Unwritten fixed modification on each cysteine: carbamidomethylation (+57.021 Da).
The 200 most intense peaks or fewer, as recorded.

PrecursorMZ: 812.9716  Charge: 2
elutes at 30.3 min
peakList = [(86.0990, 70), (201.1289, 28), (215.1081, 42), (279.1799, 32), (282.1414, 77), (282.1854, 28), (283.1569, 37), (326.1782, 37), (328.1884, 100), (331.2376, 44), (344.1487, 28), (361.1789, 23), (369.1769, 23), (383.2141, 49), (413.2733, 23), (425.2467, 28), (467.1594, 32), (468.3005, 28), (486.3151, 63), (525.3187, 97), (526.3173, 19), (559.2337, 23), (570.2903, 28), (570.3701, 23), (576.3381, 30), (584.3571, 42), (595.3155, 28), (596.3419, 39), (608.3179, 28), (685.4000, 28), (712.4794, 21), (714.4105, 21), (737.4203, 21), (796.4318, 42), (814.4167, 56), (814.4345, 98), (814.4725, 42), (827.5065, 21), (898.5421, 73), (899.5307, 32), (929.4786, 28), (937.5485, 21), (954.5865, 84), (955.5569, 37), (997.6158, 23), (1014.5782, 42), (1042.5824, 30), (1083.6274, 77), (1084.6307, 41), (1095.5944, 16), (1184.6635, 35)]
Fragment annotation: [(328.1884, "b(3)"), (954.5865, "y(8)"), (1083.6274, "y(9)"), (86.0990, "imm L/I"), (331.2376, "y(3)"), (215.1081, "b(2)"), (1084.6307, "y(9) isotope"), (1184.6635, "y(10)"), (937.5485, "y(8)-NH3")]
ID: VDLLTEPWVLQIAK
P(correct): 90%
PTMs: none
Elemental formula: C77H125N17O21
Monoisotopic mass: 1623.9236 Da
Precursor mass error: +3.1 ppm
Explained intensity: 25%
Cleavages seen: 6 of 13
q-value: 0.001
Neutral mass: 1623.929 Da
Order not fixed by the main ion series: V1-D2, P7-Q11, I12-K14

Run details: Source organism: Schistosoma haematobium. The sample: run type: fraction series; strain: Egyptian strain; extract: OFFGEL fraction, trypsin digest; fraction: 9. Digestion was done with trypsin. Mass spectrometer used: TripleTOF 5600.